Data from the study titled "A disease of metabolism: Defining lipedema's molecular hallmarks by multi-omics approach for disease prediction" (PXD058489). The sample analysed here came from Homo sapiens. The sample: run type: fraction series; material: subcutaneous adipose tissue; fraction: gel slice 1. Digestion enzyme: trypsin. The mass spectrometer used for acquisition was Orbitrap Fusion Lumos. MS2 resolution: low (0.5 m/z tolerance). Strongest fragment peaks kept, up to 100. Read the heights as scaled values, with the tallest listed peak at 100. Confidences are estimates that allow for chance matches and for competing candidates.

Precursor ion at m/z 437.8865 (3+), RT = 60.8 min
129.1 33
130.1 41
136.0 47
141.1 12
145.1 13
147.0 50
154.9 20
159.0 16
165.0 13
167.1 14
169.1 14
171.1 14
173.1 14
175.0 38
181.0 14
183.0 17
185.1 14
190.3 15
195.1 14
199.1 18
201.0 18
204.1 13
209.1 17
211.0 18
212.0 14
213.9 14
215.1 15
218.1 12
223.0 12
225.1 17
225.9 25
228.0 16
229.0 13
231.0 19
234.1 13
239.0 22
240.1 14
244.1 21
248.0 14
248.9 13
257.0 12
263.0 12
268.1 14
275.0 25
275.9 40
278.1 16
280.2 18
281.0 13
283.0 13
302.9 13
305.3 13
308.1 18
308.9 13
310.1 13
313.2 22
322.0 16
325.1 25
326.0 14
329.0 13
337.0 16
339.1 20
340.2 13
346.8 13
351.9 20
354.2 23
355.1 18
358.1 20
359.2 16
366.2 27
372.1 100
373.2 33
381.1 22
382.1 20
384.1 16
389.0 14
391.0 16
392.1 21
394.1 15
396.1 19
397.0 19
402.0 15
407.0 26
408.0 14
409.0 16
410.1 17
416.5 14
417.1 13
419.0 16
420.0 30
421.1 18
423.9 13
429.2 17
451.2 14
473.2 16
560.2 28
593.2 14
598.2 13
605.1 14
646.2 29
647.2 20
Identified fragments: 129.1 [y1-H2O] | 147.0 [y1] | 218.1 [y2] | 275.0 [y3] | 275.9 [b2] | 372.1 [y4] | 373.2 [y4 M+1] | 407.0 [b3] | 420.0 [b7++] | 473.2 [y5] | 560.2 [y6] | 605.1 [b5]
ID: M(ox)KMPTFSTPGAK
Confidence: likely
Could also be: MKM(ox)PTFSTPGAK - unlikely